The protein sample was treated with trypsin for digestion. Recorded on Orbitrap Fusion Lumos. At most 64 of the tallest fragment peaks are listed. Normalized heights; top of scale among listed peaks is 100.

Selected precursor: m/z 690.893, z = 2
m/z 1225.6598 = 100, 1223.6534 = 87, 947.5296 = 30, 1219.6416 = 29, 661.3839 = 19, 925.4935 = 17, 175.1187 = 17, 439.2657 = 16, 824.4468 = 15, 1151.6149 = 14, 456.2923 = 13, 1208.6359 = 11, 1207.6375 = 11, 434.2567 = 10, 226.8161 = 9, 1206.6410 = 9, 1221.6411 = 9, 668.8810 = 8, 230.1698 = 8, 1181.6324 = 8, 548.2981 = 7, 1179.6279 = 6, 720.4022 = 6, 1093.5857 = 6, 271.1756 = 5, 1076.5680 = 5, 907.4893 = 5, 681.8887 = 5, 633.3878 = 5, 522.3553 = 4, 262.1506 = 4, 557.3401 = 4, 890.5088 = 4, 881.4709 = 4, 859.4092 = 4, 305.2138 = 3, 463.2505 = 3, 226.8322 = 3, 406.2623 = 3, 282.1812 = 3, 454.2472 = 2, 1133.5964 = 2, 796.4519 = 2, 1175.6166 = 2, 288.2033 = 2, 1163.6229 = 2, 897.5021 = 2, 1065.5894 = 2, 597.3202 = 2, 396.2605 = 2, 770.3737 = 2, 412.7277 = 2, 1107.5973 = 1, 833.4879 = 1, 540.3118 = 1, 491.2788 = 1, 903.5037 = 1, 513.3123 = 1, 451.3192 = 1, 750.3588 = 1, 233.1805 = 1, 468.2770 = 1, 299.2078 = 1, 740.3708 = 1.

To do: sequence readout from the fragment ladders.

A neutral mass of 1379.771 Da follows from the precursor at m/z 690.893 with charge 2+.

y series, C-terminal residue first, counted from water plus a proton (19.018):
y1 175.1187: +156.1009 = R
y2 288.2033: +113.0846 = L/I
y4 456.2923: +168.0890 = possibly A + P
y5 557.3401: +101.0478 = T
y6 720.4022: +163.0621 = Y
y7 833.4879: +113.0857 = L/I
y8 890.5088: +57.0209 = G
y9 947.5296: +57.0208 = G
Last y ion to whole peptide (MH+): 433.25 = E with the terminal +304.21

From a start of one proton (1.007), the b ions read from the N-terminal end:
b1 434.2567: +433.2494 = E with the terminal +304.21
b2 491.2788: +57.0221 = G
b3 548.2981: +57.0193 = G
b4 661.3839: +113.0858 = L/I
b5 824.4468: +163.0629 = Y
b6 925.4935: +101.0467 = T
b8 1093.5857: +168.0922 = possibly A + P
What remains between the final b ion and the whole peptide (MH+, less water)? 269.18 = possibly L/I + R

Putting the steps together: (tmtpro)-EGGLYT<gap 168.0922>LR. This is not a full sequence. Leu and Ile weigh the same, so both are written L.

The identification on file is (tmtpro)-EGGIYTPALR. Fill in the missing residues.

PA weighs 168.090, for the gap of 168.0922.
Whole peptide: calculated 1379.773 Da, measured 1379.771.

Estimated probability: 99%
Peaks accounted for: y1+ = 175.1187, y2-NH3+ = 271.1756, int PAL = 282.1812, y2+ = 288.2033, intact tag = 305.2138, a1+ = 406.2623, b1+ = 434.2567, y4-NH3+ = 439.2657, y4+ = 456.2923, b2+ = 491.2788, y5-NH3+ = 540.3118, b3+ = 548.2981, y5+ = 557.3401, a4+ = 633.3878, b4+ = 661.3839, prec-H2O++ = 681.8887, y6+ = 720.4022, a5+ = 796.4519, b5+ = 824.4468, y7+ = 833.4879, y8+ = 890.5088, a6+ = 897.5021, b6-H2O+ = 907.4893, b6+ = 925.4935, y9+ = 947.5296, a8+ = 1065.5894, b8+ = 1093.5857